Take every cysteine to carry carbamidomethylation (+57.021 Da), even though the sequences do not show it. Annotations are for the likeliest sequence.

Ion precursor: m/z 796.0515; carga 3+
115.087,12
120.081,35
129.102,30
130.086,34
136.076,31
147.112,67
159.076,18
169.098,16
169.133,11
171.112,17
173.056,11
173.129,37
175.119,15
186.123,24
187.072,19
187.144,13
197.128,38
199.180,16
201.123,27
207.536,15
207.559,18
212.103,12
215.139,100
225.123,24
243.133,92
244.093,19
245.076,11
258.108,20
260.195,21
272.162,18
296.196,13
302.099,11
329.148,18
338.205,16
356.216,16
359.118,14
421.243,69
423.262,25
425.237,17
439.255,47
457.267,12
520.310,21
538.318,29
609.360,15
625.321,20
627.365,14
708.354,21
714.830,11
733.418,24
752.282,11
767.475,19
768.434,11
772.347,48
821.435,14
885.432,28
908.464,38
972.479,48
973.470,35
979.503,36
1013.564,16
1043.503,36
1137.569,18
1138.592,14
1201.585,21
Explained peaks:
- y_1-H2O, 129.102
- y_1-NH3, 130.086
- imm. Y, 136.076
- y_1, 147.112
- internal GT, 159.076
- internal VA, 171.112
- internal GD, 173.056
- internal TV-CO, 173.129
- internal AD, 187.072
- internal TV, 201.123
- a_2, 215.139
- b_2-H2O, 225.123
- b_2, 243.133
- internal DAG, 244.093
- internal DE, 245.076
- internal AAD, 258.108
- y_2, 260.195
- internal TVA, 272.162
- internal GDE, 302.099
- b_3-H2O, 338.205
- b_3, 356.216
- internal DAGD, 359.118
- y_3, 423.262
- b_4-H2O, 439.255
- b_4, 457.267
- b_5-H2O, 538.318
- b_6-H2O, 609.360
- y_5, 625.321
- b_6, 627.365
- y_6-CH4SO, 708.354
- y_6, 772.347
- y_7-CH4SO, 821.435
- y_7, 885.432
- y_8-CH4SO, 908.464
- y_8, 972.479
- y_9-CH4SO, 979.503
- y_9, 1043.503
- y_11-CH4SO, 1137.569
- y_11, 1201.585
Leading candidate: ELLTVAADAGDEGTASLM(ox)SDYIK
Confidence in the match: very high
Lower-ranked matches: none close
PTMs: oxidation on M18
Chemical formula: C101H164N24O40S
Mass error: +2.9 ppm
Intensity explained: 69%
Bonds covered: 13 of 22
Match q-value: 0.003

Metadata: Digestion protease: trypsin. Precursors were fragmented using HCD; instrument: Q Exactive.